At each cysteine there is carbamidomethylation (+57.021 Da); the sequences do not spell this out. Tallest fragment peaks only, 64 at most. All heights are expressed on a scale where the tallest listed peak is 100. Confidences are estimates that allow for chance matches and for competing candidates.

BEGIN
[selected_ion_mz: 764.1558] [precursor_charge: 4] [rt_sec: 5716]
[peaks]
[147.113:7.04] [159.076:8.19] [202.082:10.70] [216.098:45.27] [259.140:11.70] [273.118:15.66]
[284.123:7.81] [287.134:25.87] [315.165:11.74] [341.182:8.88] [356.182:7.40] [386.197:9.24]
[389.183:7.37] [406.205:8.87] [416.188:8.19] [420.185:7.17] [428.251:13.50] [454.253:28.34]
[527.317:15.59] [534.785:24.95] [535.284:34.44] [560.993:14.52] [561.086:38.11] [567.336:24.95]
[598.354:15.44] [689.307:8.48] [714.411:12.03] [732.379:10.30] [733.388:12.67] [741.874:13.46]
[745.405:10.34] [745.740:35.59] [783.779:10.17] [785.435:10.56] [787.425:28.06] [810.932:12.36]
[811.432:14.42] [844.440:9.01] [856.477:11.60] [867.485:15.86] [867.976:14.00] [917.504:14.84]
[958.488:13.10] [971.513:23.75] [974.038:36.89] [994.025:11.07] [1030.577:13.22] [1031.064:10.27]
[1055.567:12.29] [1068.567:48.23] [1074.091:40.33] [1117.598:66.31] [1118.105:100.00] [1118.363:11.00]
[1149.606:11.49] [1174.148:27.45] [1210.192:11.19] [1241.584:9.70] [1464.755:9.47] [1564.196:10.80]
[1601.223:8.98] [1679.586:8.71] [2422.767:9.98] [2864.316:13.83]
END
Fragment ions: 159.076 b2, 202.082 SN internal, 216.098 b3, 259.140 a4, 273.118 SNA internal, 284.123 PGE internal, 287.134 b4, 315.165 SLN internal, 416.188 b5-H2O, 420.185 AFSN internal, 454.253 y4, 534.785 y10++, 535.284 y10++ isotope, 567.336 y5, 714.411 y6, 745.405 y21+++, 745.740 y21+++ isotope, 785.435 y7, 810.932 y15++, 811.432 y15++ isotope, 856.477 y8, 867.485 y16++, 971.513 y9, 974.038 y18++, 1030.577 y19++, 1068.567 y10, 1074.091 y20++, 1117.598 y21++, 1118.105 y21++ isotope, 1174.148 y22++, 1464.755 y14
First choice: TGGAFSNALSSLNVLRPGEIPDAAFIHAAR as its M+1 isotope, 90%
Mods: none
Formula: C135H214N40O41
Monoisotopic mass: 3051.5890 Da
Matched intensity: 65%
Bonds covered: 18 of 29
Taxon: Homo sapiens
Observed mass: 3052.594 Da (M+1 peak)

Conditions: This sample is of Homo sapiens origin. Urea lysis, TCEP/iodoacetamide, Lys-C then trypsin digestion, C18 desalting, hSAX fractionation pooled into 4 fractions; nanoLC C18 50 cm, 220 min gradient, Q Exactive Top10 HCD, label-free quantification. The sample: strain: NB4; material: cells; medium: RPMI-1640; method: label-free nanoLC-MS/MS, Q Exactive, Top10 HCD. The digest was prepared with trypsin. The fragmentation method was HCD.